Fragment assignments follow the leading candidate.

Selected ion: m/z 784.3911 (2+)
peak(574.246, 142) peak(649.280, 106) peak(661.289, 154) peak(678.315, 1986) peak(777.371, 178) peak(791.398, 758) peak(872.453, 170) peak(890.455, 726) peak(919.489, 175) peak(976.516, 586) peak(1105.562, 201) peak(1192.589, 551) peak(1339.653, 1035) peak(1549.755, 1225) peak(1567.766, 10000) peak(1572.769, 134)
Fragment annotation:
* 678.315 = y5+
* 791.398 = y6+ +I
* 919.489 = y7+ +K
* 976.516 = y8+ +G
* 1105.562 = y9+ +E
* 1192.589 = y10+ +S
* 1339.653 = y11+ +F
* 649.280 = b6+
* 777.371 = b7+ +K
* 890.455 = b8+ +I
* 661.289 = y5-NH3+
* 574.246 = b5-H2O+
* 872.453 = b8-H2O+
* 1567.766 = precursor+
Interpretation: EVFSEGKIPYENR - 0.99
Chemical formula: C70H106N18O23 | Precursor mass error: -0.1 ppm | Bond coverage: 7 of 12 | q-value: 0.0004 | Protein match: Tyrosine-protein kinase ITK/TSK (ITK, Q08881) | Organism: Homo sapiens | Neutral mass: 1566.768 Da

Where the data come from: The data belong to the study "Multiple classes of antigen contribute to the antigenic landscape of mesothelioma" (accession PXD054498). Sample organism: Homo sapiens. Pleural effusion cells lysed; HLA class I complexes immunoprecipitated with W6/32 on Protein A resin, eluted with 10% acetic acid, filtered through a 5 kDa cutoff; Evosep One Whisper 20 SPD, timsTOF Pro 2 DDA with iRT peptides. Recorded for this sample: material: pleural effusion cells; clinical group: epithelioid malignant pleural mesothelioma; extract: HLA class I peptides (W6/32 immunoprecipitation). The peptides were analyzed without enzymatic digestion. For these measurements the instrument was Bruker Daltonics timsTOF series.